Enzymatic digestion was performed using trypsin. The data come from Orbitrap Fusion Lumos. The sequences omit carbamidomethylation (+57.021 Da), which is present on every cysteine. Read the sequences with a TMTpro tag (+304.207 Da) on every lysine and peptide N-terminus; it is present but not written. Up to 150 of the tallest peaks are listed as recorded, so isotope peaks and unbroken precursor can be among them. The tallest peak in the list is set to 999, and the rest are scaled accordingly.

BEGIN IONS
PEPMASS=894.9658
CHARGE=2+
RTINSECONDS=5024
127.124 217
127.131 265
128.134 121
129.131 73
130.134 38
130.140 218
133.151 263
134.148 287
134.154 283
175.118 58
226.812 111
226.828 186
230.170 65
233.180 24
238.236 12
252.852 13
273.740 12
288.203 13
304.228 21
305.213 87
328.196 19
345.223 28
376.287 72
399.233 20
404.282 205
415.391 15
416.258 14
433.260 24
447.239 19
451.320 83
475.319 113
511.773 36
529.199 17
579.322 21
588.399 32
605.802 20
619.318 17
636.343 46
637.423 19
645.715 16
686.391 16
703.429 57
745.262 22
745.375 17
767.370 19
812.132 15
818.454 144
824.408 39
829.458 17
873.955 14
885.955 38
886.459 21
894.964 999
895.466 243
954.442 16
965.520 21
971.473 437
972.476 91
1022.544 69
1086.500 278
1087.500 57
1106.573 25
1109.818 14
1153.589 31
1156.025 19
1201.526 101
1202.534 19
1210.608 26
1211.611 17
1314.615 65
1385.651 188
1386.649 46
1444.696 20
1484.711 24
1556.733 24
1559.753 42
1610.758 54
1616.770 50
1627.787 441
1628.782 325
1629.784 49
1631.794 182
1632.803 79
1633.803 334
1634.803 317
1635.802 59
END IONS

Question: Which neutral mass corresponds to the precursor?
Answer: 1787.917 Da, which is the difference m/z − 1.00728 multiplied by 2.

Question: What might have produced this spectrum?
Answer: VALDDFGMGYAGLR
Certainty: secure, 99%

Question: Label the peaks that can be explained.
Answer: 127.124 reporter ion | 127.131 reporter ion | 128.134 reporter ion | 129.131 reporter ion | 130.134 reporter ion | 130.140 reporter ion | 133.151 reporter ion | 134.148 reporter ion | 134.154 reporter ion | 175.118 y1 | 288.203 y2 | 305.213 whole tag | 328.196 y3-NH3 | 345.223 y3 | 376.287 a1 | 399.233 y4-NH3 | 404.282 b1 | 416.258 y4 | 475.319 b2 | 579.322 y5 | 588.399 b3 | 619.318 y6-NH3 | 636.343 y6 | 703.429 b4 | 818.454 b5 | 824.408 y8 | 885.955 precursor-H2O 2+ | 886.459 precursor-H2O 2+ isotope | 894.964 precursor 2+ | 895.466 precursor 2+ isotope | 954.442 y9-NH3 | 965.520 b6 | 971.473 y9 | 972.476 y9 isotope | 1022.544 b7 | 1086.500 y10 | 1087.500 y10 isotope | 1153.589 b8 | 1201.526 y11 | 1202.534 y11 isotope | 1210.608 b9 | 1211.611 b9 isotope | 1314.615 y12 | 1385.651 y13 | 1386.649 y13 isotope | 1444.696 b11

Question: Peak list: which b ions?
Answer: b1, b2, b3, b4, b5, b6, b7, b8, b9 and b11.

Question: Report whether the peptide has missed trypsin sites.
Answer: No site was missed.

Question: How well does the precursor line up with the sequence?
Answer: Calculation gives m/z 894.9673, hence an error of -1.7 ppm.

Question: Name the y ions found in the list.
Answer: y1, y2, y3, y4, y5, y6, y8, y9, y10, y11, y12 and y13.